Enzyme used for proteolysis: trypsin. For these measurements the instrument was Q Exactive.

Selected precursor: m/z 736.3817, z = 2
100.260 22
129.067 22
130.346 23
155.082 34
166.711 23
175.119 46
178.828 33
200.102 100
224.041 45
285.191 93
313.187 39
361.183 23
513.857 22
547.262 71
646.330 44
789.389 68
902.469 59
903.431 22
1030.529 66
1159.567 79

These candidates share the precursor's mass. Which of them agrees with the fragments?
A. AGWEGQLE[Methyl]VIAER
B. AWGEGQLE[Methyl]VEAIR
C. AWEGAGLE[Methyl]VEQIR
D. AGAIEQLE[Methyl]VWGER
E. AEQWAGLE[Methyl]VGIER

Choose D, AGAIEQLE[Methyl]VWGER.

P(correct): 90%
What each peak is: 129.067 is b2+ | 175.119 is y1+ | 200.102 is b3+ | 285.191 is a4+ | 313.187 is b4+ | 361.183 is y3+ | 547.262 is y4+ | 646.330 is y5+ | 789.389 is y6+ | 902.469 is y7+ | 1030.529 is y8+ | 1159.567 is y9+